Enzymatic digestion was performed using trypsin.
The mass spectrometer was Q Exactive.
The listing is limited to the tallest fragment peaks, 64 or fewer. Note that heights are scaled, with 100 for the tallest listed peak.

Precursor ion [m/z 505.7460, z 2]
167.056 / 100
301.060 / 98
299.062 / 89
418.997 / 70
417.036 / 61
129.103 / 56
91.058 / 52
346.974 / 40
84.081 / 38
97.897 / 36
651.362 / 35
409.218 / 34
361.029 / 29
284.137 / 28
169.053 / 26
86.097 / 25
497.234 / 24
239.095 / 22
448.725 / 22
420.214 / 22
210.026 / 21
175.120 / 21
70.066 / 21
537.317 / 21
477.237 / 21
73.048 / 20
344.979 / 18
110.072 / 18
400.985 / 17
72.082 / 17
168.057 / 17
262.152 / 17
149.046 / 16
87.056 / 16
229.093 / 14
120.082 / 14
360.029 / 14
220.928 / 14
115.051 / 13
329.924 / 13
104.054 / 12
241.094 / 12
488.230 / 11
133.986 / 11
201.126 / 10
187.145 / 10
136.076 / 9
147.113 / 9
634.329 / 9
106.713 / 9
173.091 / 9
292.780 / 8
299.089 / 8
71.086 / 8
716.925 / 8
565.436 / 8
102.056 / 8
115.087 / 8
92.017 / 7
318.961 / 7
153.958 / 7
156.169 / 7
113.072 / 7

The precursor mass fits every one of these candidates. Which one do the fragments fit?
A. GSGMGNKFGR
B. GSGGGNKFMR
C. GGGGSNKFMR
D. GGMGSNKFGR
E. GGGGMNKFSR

GGGGMNKFSR, option E.

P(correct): 99%
Marked peaks: 175.120 = y1; 262.152 = y2; 409.218 = y3; 537.317 = y4; 651.362 = y5; 420.214 = y7(2+); 448.725 = y8(2+); 477.237 = y9(2+); 115.051 = b2; 229.093 = b4; 634.329 = y5-NH3; 87.056 = a2; 497.234 = parent-NH3(2+); 84.081 = imm K-NH3; 104.054 = imm M; 120.082 = imm F